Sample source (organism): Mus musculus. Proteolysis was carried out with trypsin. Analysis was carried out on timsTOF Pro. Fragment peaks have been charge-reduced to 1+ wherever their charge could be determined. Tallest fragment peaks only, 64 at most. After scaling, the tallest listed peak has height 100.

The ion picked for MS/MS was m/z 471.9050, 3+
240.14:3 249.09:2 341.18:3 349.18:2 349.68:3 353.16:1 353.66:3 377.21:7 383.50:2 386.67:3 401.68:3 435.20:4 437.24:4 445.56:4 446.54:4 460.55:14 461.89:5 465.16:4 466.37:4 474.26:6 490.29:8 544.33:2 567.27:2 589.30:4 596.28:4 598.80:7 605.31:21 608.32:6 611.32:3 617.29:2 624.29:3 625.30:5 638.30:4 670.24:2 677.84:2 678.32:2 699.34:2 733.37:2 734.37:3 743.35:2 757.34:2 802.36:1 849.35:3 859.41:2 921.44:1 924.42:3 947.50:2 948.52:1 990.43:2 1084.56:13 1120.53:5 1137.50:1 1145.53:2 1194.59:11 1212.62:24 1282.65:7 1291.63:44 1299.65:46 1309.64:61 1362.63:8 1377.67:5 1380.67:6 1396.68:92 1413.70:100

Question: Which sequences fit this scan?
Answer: NSQHK[hydroxyisobutyryl]QDLTEK [0.90]

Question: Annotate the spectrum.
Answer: {"1413.70": "precursor", "1299.65": "y(10)", "1212.62": "y(9)", "605.31": "y(5)", "1084.56": "y(8)", "490.29": "y(4)", "377.21": "y(3)", "1282.65": "y(10)-NH3", "474.26": "y(7)++", "608.32": "internal-QHK[hydroxyisobutyryl]Q", "625.30": "b(10)-H2O++", "1120.53": "b(9)-H2O", "924.42": "b(7)", "341.18": "b(5)++", "733.37": "y(6)", "947.50": "y(7)", "353.16": "internal-SQH"}

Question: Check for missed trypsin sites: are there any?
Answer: Missed cleavages: none.

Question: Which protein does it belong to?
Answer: Cytoskeleton-associated protein 4 (Ckap4, Q8BMK4), residues 157 to 167.

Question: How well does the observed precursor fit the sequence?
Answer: Using the theoretical m/z of 471.9038, one obtains an error of +2.5 ppm.